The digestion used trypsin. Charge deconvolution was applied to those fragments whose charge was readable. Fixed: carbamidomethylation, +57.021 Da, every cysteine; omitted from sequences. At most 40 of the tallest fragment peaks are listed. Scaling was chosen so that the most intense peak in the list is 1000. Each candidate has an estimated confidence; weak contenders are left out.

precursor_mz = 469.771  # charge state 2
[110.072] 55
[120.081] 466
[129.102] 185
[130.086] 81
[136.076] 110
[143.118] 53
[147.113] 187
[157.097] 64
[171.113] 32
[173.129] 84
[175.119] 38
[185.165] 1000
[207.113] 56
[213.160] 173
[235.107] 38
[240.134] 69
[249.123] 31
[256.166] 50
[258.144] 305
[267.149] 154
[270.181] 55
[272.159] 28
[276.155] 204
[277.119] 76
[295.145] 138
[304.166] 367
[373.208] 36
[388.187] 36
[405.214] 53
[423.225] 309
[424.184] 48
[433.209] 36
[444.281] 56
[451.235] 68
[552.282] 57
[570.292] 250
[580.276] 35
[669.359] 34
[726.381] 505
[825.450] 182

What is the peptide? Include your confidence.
{"IVGVFFEK": 0.99}

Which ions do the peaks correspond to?
120.081 -> imm(F), 129.102 -> y1-H2O+, 130.086 -> y1-NH3+, 147.113 -> y1+, 157.097 -> int VG, 185.165 -> a2+, 213.160 -> b2+, 249.123 -> int FE-CO, 256.166 -> int VGV, 258.144 -> y2-H2O+, 267.149 -> int FF-CO, 270.181 -> b3+, 276.155 -> y2+, 277.119 -> int FE, 295.145 -> int FF, 304.166 -> int GVF, 405.214 -> y3-H2O+, 423.225 -> y3+, 424.184 -> int FFE, 451.235 -> int GVFF, 552.282 -> y4-H2O+, 570.292 -> y4+, 669.359 -> y5+, 726.381 -> y6+, 825.450 -> y7+

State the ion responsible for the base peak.
The peak at m/z 185.165 is the ion a2+, which here means the first 2 residues (IV), charge 1+, minus CO.

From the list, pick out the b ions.
b2 and b3.

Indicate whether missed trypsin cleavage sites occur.
None present.

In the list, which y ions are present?
y1, y2, y3, y4, y5, y6 and y7.